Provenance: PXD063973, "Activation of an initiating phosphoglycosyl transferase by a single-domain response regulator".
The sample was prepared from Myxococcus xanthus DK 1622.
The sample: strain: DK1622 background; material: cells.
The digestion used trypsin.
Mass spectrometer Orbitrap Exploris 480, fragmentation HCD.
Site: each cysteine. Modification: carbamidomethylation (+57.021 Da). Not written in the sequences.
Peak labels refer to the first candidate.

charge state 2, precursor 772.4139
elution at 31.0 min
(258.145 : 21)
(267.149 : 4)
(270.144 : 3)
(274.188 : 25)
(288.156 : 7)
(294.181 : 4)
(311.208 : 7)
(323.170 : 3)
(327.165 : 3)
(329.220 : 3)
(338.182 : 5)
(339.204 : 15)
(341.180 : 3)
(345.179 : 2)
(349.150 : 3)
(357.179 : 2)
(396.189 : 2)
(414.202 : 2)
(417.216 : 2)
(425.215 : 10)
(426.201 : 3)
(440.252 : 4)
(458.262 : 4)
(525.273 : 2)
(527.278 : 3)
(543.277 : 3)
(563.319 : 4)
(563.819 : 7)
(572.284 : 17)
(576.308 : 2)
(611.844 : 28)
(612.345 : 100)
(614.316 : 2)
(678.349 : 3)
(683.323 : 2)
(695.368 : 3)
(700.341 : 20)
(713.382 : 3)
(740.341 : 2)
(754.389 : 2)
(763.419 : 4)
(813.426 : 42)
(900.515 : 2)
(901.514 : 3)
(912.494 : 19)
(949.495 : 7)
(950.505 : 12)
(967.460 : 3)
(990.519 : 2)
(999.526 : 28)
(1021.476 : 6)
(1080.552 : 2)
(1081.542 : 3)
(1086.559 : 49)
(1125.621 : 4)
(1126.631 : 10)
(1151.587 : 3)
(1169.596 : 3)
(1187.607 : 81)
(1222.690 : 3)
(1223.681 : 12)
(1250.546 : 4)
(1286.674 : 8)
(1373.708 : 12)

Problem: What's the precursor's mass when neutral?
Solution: First m/z − 1.00728, then × 2: 1542.813 Da.

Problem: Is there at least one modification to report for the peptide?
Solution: No, none.

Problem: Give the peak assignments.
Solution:
- 338.182: y2 +YR
- 425.215: y3 +S
- 572.284: y4 +F
- 700.341: y5 +Q
- 813.426: y6 +L
- 912.494: y7 +V
- 999.526: y8 +S
- 1086.559: y9 +S
- 1187.607: y10 +T
- 1286.674: y11 +V
- 1373.708: y12 +S
- 258.145: b3 +GIS
- 458.262: b5 +VT
- 1169.596: y10-H2O
- 678.349: y12-H2O 2+
- 339.204: b4-H2O
- 440.252: b5-H2O
- 527.278: b6-H2O
- 614.316: b7-H2O
- 713.382: b8-H2O
- 270.144: int SVT-H2O
- 288.156: int SVT

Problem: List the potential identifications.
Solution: GISVTSSVLQFSYR
Match confidence: 0.90
Could also be: none in contention

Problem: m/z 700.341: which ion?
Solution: At m/z 700.341: y5, corresponding to the last 5 residues (QFSYR), charge 1+.

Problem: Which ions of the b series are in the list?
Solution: b3 and b5.